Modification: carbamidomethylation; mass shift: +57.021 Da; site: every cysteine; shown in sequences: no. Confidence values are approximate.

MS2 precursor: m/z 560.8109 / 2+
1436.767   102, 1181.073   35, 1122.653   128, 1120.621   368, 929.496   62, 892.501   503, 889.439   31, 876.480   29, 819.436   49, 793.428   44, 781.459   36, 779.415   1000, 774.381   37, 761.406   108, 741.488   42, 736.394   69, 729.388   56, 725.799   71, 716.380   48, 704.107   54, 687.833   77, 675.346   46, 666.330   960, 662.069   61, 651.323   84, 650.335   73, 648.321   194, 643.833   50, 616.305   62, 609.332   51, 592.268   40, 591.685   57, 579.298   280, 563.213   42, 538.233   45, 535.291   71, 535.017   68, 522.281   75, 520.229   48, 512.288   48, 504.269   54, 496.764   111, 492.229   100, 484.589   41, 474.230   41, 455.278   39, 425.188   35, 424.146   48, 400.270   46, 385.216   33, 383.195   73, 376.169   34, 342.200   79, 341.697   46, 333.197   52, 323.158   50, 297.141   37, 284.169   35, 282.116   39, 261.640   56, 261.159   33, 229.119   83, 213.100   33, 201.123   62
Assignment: DILISGHTHK (confidence 0.99)
Calculated mass: 1119.6037 Da
Mass error: +3.2 ppm
Share of listed intensity explained: 56%
Bonds covered: 7 of 9
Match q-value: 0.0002
Neutral mass: 1119.607 Da
Specificity: one end was not made by the enzyme
Order taken from the database: D1-I2, H9-K10
What each peak is: [(779.415, "y7"), (666.330, "y6"), (892.501, "y8"), (579.298, "y5"), (648.321, "y6-H2O"), (761.406, "y7-H2O"), (229.119, "b2"), (342.200, "b3"), (522.281, "y4"), (736.394, "b7"), (201.123, "a2"), (504.269, "y4-H2O"), (819.436, "b8-H2O"), (455.278, "b4"), (282.116, "internal SGH"), (284.169, "y2"), (376.169, "internal HTH"), (385.216, "y3")]

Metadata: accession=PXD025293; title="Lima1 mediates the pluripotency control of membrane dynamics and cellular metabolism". Sample source (organism): Mus musculus. Recorded for this sample: treatment: proximity-dependent biotinylation of Lima1 interactors; extract: anti-biotin antibody enrichment of biotinylated peptides. The peptides result from digestion with trypsin. The instrument used was timsTOF Pro. The software merged each recognised isotope cluster into one peak at charge 1.